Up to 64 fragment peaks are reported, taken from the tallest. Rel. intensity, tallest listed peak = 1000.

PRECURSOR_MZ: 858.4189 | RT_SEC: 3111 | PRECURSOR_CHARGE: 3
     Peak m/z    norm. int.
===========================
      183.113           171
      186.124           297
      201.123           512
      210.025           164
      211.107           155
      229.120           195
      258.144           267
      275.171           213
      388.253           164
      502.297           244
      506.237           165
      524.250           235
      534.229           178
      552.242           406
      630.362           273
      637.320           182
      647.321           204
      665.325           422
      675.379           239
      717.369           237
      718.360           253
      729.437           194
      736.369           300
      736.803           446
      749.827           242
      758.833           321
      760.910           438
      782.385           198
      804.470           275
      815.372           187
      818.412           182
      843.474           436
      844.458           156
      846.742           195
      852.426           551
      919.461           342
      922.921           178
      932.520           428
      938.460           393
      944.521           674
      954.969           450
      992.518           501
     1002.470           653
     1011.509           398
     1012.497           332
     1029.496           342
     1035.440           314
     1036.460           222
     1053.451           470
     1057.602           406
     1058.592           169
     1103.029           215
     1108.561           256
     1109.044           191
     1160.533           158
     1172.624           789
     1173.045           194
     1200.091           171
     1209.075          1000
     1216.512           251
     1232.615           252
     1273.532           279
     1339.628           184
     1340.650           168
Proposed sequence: EVEGHLASDDYGKDLTNVQNLQK, probability 99%
Elemental formula: C109H173N31O41
Intensity explained: 60%
Backbone bonds with an ion: 18 of 22
Protein: Spectrin alpha chain, non-erythrocytic 1 (SPTAN1, Q13813)
Species: Homo sapiens
Residues whose order the peaks leave open: E1-V2, G4-H5, S8-D9, Q22-K23
Fragment ions: [(275.171, "y2"), (388.253, "y3"), (502.297, "y4"), (630.362, "y5"), (729.437, "y6"), (843.474, "y7"), (944.521, "y8"), (1057.602, "y9"), (1172.624, "y10"), (760.910, "y13(2+)"), (818.412, "y14(2+)"), (919.461, "y16(2+)"), (954.969, "y17(2+)"), (1011.509, "y18(2+)"), (1108.561, "y20(2+)"), (782.385, "y21(3+)"), (229.120, "b2"), (552.242, "b5"), (665.325, "b6"), (736.369, "b7"), (1053.451, "b10"), (1216.512, "b11"), (1273.532, "b12"), (758.833, "b14(2+)"), (815.372, "b15(2+)"), (922.921, "b17(2+)"), (258.144, "y2-NH3"), (211.107, "b2-H2O"), (534.229, "b5-H2O"), (647.321, "b6-H2O"), (718.360, "b7-H2O"), (1035.440, "b10-H2O"), (749.827, "b14-H2O(2+)"), (201.123, "a2"), (524.250, "a5"), (852.426, "precursor-H2O(3+)"), (186.124, "internal GK")]

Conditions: Source species: Homo sapiens. Sample details: material: lung tissue; clinical group: adjacent non-malignant lung tissue; method: nanoLC-MS/MS, Q Exactive Plus, data-dependent, label-free. Fragment ions were generated by HCD.